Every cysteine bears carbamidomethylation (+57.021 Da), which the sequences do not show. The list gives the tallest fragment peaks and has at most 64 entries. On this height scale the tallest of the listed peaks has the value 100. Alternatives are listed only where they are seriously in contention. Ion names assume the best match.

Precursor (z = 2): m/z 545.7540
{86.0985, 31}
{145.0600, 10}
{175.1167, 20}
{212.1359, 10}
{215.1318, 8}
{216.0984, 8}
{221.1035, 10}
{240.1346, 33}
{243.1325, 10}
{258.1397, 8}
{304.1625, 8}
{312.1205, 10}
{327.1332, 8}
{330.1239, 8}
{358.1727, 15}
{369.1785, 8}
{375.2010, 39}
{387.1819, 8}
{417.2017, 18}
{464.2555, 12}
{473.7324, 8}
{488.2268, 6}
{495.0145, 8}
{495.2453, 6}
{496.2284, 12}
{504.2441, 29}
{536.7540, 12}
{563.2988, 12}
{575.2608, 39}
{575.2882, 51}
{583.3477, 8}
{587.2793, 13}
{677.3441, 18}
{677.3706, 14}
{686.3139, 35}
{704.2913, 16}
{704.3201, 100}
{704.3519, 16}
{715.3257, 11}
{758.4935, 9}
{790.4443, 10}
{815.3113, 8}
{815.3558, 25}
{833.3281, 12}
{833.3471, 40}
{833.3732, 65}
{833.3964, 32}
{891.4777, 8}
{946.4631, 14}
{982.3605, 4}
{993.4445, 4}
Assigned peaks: [(175.1167, "y1 +R"), (304.1625, "y2 +E"), (375.2010, "y3 +A"), (504.2441, "y4 +E"), (575.2882, "y5 +A"), (704.3201, "y6 +E"), (833.3732, "y7 +E"), (946.4631, "y8 +L"), (473.7324, "y8^2"), (145.0600, "b2 +GS"), (258.1397, "b3 +L"), (387.1819, "b4 +E"), (358.1727, "y3-17"), (686.3139, "y6-18"), (815.3558, "y7-18"), (240.1346, "b3-18"), (369.1785, "b4-18"), (536.7540, "precursor-18^2"), (86.0985, "imm L/I")]
Best match: GSLEEAEAER, near certain, 99%
Modified residues: none | Elemental formula: C43H71N13O20 | Mass error: -0.4 ppm | Explained intensity: 56% | Backbone bonds with an ion: 8 of 9 | Species: Homo sapiens

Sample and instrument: Sample organism: Homo sapiens. Tryptic peptides from 4 µg cell lysate, injected onto 2 m monolithic silica C18 capillary column (100 µm i.d.), 8 h gradient at 500 nL/min, TripleTOF 5600. Conditions of this sample: material: induced pluripotent stem cells; strain: 32R1-P32. The proteins were cleaved with trypsin. Instrument | TripleTOF 5600.